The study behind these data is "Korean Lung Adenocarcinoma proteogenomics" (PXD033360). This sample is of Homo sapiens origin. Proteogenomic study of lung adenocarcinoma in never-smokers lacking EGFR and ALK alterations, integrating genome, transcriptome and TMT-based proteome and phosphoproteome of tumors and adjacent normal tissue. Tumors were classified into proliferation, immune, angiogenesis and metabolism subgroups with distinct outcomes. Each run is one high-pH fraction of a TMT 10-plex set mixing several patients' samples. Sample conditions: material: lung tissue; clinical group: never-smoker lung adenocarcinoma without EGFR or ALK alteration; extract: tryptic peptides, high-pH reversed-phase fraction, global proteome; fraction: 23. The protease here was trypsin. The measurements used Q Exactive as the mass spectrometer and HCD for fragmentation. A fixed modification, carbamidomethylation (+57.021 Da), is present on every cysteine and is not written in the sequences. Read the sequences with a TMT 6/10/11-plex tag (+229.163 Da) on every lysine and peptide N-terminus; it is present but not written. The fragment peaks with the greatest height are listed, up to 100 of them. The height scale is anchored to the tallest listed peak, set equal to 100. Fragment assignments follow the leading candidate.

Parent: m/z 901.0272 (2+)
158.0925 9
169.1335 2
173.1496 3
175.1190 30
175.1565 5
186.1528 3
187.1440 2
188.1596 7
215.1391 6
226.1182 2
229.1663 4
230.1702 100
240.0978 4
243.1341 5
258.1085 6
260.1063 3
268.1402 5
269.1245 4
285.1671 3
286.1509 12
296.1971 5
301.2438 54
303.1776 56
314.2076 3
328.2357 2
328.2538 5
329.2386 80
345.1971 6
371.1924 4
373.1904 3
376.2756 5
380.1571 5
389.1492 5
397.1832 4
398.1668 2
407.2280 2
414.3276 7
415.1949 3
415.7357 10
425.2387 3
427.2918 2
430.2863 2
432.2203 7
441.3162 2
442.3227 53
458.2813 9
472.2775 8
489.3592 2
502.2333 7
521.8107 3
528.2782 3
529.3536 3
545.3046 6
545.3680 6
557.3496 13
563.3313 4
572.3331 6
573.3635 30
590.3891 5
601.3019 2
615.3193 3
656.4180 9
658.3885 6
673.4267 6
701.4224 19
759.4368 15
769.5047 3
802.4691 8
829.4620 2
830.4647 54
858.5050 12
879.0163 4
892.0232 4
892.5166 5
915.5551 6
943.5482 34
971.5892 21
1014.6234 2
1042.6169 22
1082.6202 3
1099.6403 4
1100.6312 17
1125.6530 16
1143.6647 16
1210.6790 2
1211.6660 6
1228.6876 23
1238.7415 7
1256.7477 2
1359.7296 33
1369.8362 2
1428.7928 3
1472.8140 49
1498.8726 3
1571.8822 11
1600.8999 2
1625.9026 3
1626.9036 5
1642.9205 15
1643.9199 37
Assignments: y1 +R at 175.1190, y2 +Q at 303.1776, y3 +E at 432.2203, y4 +I at 545.3046, y5 +L at 658.3885, y6 +T at 759.4368, y7 +V at 858.5050, y8 +L at 971.5892, y9 +E at 1100.6312, y10 +Q at 1228.6876, y11 +M at 1359.7296, y12 +L at 1472.8140, b1 +V at 329.2386, b2 +L at 442.3227, b3 +M at 573.3635, b4 +Q at 701.4224, b5 +E at 830.4647, b6 +L at 943.5482, b7 +V at 1042.6169, b8 +T at 1143.6647, b9 +L at 1256.7477, b10 +I at 1369.8362, b11 +E at 1498.8726, y1-NH3 at 158.0925, y2-H2O at 285.1671, y2-NH3 at 286.1509, y3-NH3 at 415.1949, y4-NH3 at 528.2782, y9-H2O at 1082.6202, y10-H2O at 1210.6790, y10-NH3 at 1211.6660, b8-H2O at 1125.6530, b9-H2O at 1238.7415, a1 at 301.2438, a2 at 414.3276, a3 at 545.3680, a4 at 673.4267, a5 at 802.4691, a6 at 915.5551, a7 at 1014.6234, precursor-H2O^2 at 892.0232, precursor-NH3^2 at 892.5166, int(TL-CO) at 187.1440, int(TL) at 215.1391, int(QE-H2O) at 240.0978, int(EL) at 243.1341, int(QE) at 258.1085, int(MQ) at 260.1063, int(LVT-H2O) at 296.1971, int(LVT) at 314.2076, int(QEL) at 371.1924, int(LMQ) at 373.1904, int(MQE) at 389.1492, int(LVTL) at 427.2918, int(LMQE) at 502.2333, intact tag at 230.1702
Possible identities:
#1 VLMQELVTLIEQR [99%]
PTMs: only the fixed ones; Mass error: +0.9 ppm; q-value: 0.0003; Species: Homo sapiens